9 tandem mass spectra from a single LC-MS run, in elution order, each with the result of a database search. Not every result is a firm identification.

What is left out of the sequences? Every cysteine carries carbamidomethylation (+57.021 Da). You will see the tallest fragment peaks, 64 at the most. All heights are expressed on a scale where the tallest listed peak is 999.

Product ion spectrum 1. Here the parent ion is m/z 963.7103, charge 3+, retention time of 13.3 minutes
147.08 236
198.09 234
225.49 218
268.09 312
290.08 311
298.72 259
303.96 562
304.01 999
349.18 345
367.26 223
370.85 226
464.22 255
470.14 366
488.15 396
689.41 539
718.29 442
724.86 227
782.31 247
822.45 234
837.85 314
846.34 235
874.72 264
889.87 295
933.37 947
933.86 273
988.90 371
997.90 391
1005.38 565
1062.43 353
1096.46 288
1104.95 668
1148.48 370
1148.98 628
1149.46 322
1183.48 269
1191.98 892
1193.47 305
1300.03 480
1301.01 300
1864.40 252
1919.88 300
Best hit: ECSESSSQQSSQQSSQQSSHDDDSSR as its M+1 isotope (confidence 90%)
Mods: only the fixed ones
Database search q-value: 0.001
Neutral mass: 2888.109 Da (M+1 peak)
Peak annotations: 349.18 -> y3; 464.22 -> y4; 1005.38 -> y9; 718.29 -> y13++; 782.31 -> y14++; 846.34 -> y15++; 889.87 -> y16++; 933.37 -> y17++; 1104.95 -> y20++; 1148.48 -> y21++; 1191.98 -> y22++; 1300.03 -> y24++; 290.08 -> b2; 837.85 -> y15-NH3++; 988.90 -> y18-NH3++; 1183.48 -> y22-NH3++; 488.15 -> b4-H2O; 1148.98 -> y21++ isotope

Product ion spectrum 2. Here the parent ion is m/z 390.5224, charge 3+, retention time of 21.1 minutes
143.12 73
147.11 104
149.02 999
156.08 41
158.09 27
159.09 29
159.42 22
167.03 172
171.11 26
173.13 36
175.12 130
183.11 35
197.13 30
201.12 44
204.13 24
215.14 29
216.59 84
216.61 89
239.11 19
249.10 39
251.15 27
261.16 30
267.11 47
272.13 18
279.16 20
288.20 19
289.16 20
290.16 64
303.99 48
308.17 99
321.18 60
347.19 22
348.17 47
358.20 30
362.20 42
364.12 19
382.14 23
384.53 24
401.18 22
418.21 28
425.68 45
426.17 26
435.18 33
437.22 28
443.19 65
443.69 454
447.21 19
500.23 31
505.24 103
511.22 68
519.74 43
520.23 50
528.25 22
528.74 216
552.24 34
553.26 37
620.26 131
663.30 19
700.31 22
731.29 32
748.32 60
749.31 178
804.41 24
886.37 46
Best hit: LGIHEDSQ(deam)NR (confidence 70%) or LGIHEDSQN(deam)R (confidence 25%)
Same sequence; the site is what is uncertain.
Neutral mass: 1168.545 Da
Peak annotations, assuming the first: 175.12 -> y1; 289.16 -> y2; 418.21 -> y3; 505.24 -> y4; 620.26 -> y5; 749.31 -> y6; 886.37 -> y7; 443.69 -> y7++; 500.23 -> y8++; 528.74 -> y9++; 171.11 -> b2; 158.09 -> y1-NH3; 272.13 -> y2-NH3; 401.18 -> y3-NH3; 731.29 -> y6-H2O; 435.18 -> y7-NH3++; 519.74 -> y9-H2O++; 520.23 -> y9-NH3++; 143.12 -> a2; 308.17 -> internal GIH; 382.14 -> internal HED; 437.22 -> internal GIHE

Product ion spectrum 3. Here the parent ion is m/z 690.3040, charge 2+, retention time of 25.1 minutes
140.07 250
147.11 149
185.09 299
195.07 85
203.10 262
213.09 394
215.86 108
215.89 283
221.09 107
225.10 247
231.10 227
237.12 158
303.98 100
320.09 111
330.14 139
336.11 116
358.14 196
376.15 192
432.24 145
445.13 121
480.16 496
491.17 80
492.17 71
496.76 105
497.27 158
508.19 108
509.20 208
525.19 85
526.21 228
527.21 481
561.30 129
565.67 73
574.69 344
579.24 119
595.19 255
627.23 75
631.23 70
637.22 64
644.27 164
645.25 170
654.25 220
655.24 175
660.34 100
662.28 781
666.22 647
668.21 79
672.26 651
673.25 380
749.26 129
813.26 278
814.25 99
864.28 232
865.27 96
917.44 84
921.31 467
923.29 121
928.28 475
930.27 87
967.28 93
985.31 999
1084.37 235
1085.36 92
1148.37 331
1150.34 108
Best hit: EGEM(ox)EQVEN(deam)GLK (confidence 50%)
Neutral mass: 1378.593 Da
Peak annotations: 147.11 -> y1; 432.24 -> y4; 561.30 -> y5; 660.34 -> y6; 917.44 -> y8; 445.13 -> b4-H2O

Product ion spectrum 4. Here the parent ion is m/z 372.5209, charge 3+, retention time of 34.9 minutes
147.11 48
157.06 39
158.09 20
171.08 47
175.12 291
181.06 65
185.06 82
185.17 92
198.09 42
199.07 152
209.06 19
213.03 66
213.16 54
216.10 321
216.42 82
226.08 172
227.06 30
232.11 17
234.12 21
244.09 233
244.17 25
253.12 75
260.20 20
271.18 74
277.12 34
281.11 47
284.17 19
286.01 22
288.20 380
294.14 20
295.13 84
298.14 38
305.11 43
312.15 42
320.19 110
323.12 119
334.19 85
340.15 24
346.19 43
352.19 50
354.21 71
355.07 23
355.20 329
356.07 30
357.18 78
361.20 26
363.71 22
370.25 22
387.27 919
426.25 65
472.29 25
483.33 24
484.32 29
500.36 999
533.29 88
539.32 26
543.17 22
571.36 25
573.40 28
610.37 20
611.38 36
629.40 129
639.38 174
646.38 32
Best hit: NFDEALAAHK (confidence 55%)
Neutral mass: 1114.541 Da
Peak annotations: 147.11 -> y1; 284.17 -> y2; 426.25 -> y4; 539.32 -> y5; 610.37 -> y6; 361.20 -> y7-H2O++; 234.12 -> a2

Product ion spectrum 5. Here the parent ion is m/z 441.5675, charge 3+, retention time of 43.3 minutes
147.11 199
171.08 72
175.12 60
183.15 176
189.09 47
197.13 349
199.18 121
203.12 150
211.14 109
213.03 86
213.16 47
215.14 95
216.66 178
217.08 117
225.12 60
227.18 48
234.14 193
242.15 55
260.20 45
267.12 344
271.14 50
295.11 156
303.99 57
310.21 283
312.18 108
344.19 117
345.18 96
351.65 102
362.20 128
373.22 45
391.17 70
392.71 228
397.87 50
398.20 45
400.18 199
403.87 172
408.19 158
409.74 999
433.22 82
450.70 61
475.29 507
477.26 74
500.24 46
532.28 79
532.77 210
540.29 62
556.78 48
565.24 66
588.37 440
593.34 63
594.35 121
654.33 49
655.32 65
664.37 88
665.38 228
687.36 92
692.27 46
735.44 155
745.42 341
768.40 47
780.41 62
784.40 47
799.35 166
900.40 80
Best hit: LPLVTPHTQ(deam)CR (confidence 90%)
Mods: deamidation on Q9
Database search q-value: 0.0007
Neutral mass: 1321.681 Da
Peak annotations: 175.12 -> y1; 565.24 -> y4; 351.65 -> y5++; 799.35 -> y6; 400.18 -> y6++; 900.40 -> y7; 450.70 -> y7++; 500.24 -> y8++; 556.78 -> y9++; 403.87 -> y10+++; 211.14 -> b2; 391.17 -> y6-H2O++; 183.15 -> a2

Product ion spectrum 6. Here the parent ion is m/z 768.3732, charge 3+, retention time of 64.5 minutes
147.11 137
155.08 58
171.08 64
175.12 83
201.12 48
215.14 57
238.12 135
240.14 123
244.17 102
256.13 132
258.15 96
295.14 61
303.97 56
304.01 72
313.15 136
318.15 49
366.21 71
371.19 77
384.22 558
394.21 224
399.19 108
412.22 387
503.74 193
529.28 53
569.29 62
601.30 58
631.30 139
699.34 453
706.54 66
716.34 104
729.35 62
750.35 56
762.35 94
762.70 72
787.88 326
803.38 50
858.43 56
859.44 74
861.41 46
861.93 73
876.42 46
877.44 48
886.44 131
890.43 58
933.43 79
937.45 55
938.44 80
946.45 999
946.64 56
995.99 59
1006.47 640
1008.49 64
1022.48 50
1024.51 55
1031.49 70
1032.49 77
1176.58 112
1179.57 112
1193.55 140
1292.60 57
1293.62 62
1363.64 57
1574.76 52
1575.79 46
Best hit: GPTGVP(ox)GFP(ox)GLDGIP(ox)GHP(ox)GPP(ox)GSR (confidence 35%)
Neutral mass: 2302.098 Da
Peak annotations: 175.12 -> y1; 529.28 -> y5; 699.34 -> y7; 1006.47 -> y10; 503.74 -> y10++; 1176.58 -> y12; 1574.76 -> y16; 787.88 -> y16++; 861.41 -> y17++; 946.45 -> y19++; 995.99 -> y20++; 1024.51 -> y21++; 155.08 -> b2; 256.13 -> b3; 313.15 -> b4; 412.22 -> b5; 729.35 -> b8; 937.45 -> y19-H2O++; 238.12 -> b3-H2O; 295.14 -> b4-H2O; 394.21 -> b5-H2O; 384.22 -> a5; 762.70 -> precursor-NH3+++; 171.08 -> internal P(ox)G; 240.14 -> internal TGV-H2O; 258.15 -> internal TGV; 318.15 -> internal P(ox)GF; 371.19 -> internal TGVP(ox); 399.19 -> internal P(ox)GLD; 569.29 -> internal P(ox)GLDGI; 601.30 -> internal P(ox)GFP(ox)GL

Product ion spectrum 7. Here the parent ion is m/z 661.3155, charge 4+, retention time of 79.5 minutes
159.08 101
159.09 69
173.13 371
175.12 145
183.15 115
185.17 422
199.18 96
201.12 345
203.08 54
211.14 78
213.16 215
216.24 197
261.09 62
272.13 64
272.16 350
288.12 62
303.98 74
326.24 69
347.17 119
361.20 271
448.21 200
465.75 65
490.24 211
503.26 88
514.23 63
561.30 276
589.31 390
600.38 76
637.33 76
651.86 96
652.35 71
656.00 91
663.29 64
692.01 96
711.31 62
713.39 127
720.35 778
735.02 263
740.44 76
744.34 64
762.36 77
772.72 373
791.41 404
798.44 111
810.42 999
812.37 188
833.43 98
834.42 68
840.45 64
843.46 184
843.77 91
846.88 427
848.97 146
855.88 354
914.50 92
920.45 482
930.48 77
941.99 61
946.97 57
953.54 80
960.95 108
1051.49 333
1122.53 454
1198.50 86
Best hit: GDVYTCHVEHPSLQSPIMVEWR as its M+2 isotope (confidence 90%)
Mods: only the fixed ones
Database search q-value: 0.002
Neutral mass: 2641.233 Da (M+2 peak)
Peak annotations: 175.12 -> y1; 361.20 -> y2; 490.24 -> y3; 589.31 -> y4; 720.35 -> y5; 833.43 -> y6; 465.75 -> y7++; 272.13 -> b3; 1198.50 -> b10; 812.37 -> b14++; 855.88 -> b15++; 960.95 -> b17++; 846.88 -> b15-H2O++; 159.09 -> Imm-W

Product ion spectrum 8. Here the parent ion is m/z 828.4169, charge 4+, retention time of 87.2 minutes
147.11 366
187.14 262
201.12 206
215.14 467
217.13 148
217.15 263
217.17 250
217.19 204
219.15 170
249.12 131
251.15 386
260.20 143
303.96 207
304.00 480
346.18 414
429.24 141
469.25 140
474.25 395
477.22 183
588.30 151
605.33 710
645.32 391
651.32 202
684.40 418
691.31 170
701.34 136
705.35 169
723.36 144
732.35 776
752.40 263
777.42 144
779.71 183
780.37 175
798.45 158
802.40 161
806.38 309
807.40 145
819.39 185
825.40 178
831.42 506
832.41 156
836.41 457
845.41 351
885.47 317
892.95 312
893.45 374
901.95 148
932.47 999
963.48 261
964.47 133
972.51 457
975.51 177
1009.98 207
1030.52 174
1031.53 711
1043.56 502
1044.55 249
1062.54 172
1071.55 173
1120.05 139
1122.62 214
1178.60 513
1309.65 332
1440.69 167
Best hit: LHVDGQELPHSLFESIM(ox)STQASSNPNNVLK as its M+2 isotope (confidence 85%)
Mods: oxidation on M17
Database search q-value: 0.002
Neutral mass: 3309.638 Da (M+2 peak)
Peak annotations: 147.11 -> y1; 260.20 -> y2; 684.40 -> y6; 798.45 -> y7; 885.47 -> y8; 972.51 -> y9; 1043.56 -> y10; 806.38 -> y22+++; 251.15 -> b2; 845.41 -> b15++; 901.95 -> b16++; 779.71 -> b21+++; 1309.65 -> b12-NH3; 836.41 -> b15-H2O++; 892.95 -> b16-H2O++; 893.45 -> b16-NH3++; 1009.98 -> b18-H2O++

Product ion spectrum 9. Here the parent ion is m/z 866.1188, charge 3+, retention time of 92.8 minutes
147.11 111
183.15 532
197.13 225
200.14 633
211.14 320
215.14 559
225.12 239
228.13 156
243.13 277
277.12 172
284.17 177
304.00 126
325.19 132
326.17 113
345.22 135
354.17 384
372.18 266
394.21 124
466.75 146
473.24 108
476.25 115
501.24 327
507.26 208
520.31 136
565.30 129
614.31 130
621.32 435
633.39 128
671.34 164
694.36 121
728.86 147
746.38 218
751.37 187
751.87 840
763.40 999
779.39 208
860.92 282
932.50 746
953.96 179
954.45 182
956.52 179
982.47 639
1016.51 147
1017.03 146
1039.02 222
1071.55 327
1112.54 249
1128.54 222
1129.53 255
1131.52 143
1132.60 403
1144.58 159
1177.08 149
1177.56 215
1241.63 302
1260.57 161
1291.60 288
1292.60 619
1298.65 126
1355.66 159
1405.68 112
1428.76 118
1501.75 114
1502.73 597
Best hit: EPPGLAPPSPGAPPQAPDLLYADGLR (confidence 60%)
Neutral mass: 2595.335 Da
Peak annotations: 345.22 -> y3; 694.36 -> y6; 1132.60 -> y10; 1428.76 -> y13; 763.40 -> y14++; 1016.51 -> y20++; 565.30 -> b6; 1071.55 -> b12; 476.25 -> b5-H2O

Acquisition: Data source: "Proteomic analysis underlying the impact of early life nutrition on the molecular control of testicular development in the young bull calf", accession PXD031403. The biological material was derived from Bos taurus. Conditions of this sample: material: testes parenchyma. enzyme=trypsin. Which instrument and fragmentation? Q Exactive and HCD.